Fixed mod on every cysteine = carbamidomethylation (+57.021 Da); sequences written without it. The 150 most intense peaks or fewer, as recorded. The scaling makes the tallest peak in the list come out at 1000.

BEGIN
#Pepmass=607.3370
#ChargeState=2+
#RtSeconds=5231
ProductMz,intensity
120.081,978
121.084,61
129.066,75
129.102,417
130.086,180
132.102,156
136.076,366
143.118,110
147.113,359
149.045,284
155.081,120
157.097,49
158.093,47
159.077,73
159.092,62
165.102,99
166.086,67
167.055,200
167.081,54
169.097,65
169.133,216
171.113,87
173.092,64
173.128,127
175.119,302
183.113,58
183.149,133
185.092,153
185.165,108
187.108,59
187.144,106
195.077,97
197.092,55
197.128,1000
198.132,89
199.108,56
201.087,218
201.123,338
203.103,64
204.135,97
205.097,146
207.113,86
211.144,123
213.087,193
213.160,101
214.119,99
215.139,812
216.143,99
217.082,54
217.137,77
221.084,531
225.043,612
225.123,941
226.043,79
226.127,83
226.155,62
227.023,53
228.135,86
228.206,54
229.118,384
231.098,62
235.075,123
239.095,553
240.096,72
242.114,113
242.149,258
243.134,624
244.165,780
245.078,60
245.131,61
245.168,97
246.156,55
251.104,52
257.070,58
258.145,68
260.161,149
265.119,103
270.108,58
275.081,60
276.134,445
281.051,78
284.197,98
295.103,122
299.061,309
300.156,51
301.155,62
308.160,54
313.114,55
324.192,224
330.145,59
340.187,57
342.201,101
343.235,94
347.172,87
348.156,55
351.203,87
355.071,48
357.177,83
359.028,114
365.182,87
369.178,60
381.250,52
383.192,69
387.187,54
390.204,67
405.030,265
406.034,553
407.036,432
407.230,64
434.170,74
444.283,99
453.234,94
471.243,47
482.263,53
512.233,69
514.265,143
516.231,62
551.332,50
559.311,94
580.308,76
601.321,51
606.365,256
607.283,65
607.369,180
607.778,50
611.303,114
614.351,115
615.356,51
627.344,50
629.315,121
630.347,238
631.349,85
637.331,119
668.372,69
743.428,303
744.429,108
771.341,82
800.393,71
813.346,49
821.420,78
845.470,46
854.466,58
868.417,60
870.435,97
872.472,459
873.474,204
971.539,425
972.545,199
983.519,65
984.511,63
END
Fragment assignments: 147.113 y1 +K; 244.165 y2 +P; 343.235 y3 +V; 444.283 y4 +T; 559.311 y5 +D; 630.347 y6 +A; 743.428 y7 +I; 872.472 y8 +E; 971.539 y9 +V; 243.134 b2 +(ac)-SL; 342.201 b3 +V; 471.243 b4 +E; 129.102 y1-H2O; 130.086 y1-NH3; 226.155 y2-H2O; 854.466 y8-H2O; 225.123 b2-H2O; 324.192 b3-H2O; 453.234 b4-H2O; 215.139 a2; 300.156 internal IAD; 387.187 internal ADTV; 216.143 a2 M+1; 226.127 b2-H2O M+1; 245.168 y2 M+1; 631.349 y6 M+1; 744.429 y7 M+1; 873.474 y8 M+1; 972.545 y9 M+1
Possible sequences: {"(ac)-SLVEIADTVPK": 0.70}
Measured neutral mass: 1212.659 Da

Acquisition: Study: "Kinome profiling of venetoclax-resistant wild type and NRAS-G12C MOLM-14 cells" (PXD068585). Organism: Homo sapiens. Digestion of the proteins employed trypsin. Instrument: Q Exactive HF; fragmentation: HCD.